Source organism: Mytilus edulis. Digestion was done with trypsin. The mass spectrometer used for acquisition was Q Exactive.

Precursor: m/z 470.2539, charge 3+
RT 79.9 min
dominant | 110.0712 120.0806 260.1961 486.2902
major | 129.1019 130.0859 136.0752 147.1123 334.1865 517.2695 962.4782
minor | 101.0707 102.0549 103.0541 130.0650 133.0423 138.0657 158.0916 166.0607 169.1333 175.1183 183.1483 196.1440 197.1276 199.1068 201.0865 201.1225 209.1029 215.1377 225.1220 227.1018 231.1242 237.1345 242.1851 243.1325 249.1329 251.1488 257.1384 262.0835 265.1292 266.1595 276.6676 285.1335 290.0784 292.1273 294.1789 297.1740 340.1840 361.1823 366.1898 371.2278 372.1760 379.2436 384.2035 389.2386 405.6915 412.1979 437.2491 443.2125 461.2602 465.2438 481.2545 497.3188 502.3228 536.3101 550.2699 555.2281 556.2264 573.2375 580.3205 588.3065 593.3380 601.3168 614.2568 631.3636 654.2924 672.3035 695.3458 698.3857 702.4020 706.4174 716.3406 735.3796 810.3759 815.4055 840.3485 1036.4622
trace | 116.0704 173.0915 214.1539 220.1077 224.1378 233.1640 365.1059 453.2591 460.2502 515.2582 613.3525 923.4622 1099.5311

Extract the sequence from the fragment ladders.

Precursor neutral mass is 1407.740 Da (m/z 470.2539, charge state 3+).

Starting from water plus a proton (19.018), the y series reads from the C-terminus:
y1 147.1123: +128.0945 = K
y2 260.1961: +113.0838 = L/I
y3 389.2386: +129.0425 = E
y4 486.2902: +97.0516 = P
y5 601.3168: +115.0266 = D
y6 716.3406: +115.0238 = D
y7 815.4055: +99.0649 = V
y8 962.4782: +147.0727 = F
y9 1099.5311: +137.0529 = H
How far from the last y ion to MH+? 309.22 = a stretch that the mass alone does not identify

Partial sequence: (309.22 Da)HFVDDPELK. I and L are not distinguished.

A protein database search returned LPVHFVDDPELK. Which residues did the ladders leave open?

309.22 = LPV (calculated 309.205)
The whole peptide comes to 1407.740 Da, against 1407.740 measured.

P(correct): 99%
Fragment assignments:
  102.0549 imm E
  110.0712 imm H
  120.0806 imm F
  129.1019 y(1)-H2O
  130.0859 y(1)-NH3
  147.1123 y(1)
  183.1483 a(2)
  224.1378 b(4)²⁺
  242.1851 y(2)-H2O
  260.1961 y(2)
  334.1865 int. PVH
  340.1840 int. PEL
  371.2278 y(3)-H2O
  384.2035 int. VHF
  389.2386 y(3)
  481.2545 int. PVHF
  486.2902 y(4)
  550.2699 y(9)²⁺
  580.3205 int. PVHFV
  601.3168 y(5)
  695.3458 int. PVHFVD
  716.3406 y(6)
  815.4055 y(7)
  923.4622 b(8)
  962.4782 y(8)
  1099.5311 y(9)